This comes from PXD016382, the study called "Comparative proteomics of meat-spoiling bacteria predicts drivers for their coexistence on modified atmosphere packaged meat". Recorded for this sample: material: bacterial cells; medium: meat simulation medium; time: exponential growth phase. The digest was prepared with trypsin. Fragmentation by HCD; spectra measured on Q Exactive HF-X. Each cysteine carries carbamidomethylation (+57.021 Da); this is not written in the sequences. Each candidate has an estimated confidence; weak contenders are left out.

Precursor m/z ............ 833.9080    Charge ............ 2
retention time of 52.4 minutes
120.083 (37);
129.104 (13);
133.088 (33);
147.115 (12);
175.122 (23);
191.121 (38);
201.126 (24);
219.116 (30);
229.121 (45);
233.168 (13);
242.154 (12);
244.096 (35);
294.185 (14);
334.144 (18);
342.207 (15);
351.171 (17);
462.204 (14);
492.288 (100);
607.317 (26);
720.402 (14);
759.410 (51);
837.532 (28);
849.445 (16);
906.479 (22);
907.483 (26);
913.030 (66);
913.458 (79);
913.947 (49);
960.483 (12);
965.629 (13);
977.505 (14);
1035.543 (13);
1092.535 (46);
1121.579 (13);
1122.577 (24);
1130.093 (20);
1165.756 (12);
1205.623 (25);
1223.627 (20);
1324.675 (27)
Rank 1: AFDQLDQEIDPTFK
P(correct): 90%
Modifications: none
Elemental formula: C75H111N17O26
Calculated mass: 1665.7886 Da
Error: +7.7 ppm
Bond coverage: 11 of 13
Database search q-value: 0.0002
Organism: Carnobacterium divergens
Neutral mass: 1665.801 Da
Order taken from the database: A1-F2, P11-T12
Assignments:
y4: 492.288
y9: 1092.535
a2: 191.121
immonium F: 120.083
b2: 219.116
y5: 607.317
y10: 1205.623
b3: 334.144
y7: 849.445
y2: 294.185
y6: 720.402
y8: 977.505
b4: 462.204
y1-H2O: 129.104
y1: 147.115
y8-NH3: 960.483
Apparently also in the isolation window: DLITTSQFPGTTLDR (2+, m/z 832.94): y1 175.122, b2 229.121, b3 342.207, y7 759.410, y8 906.479, y10 1121.579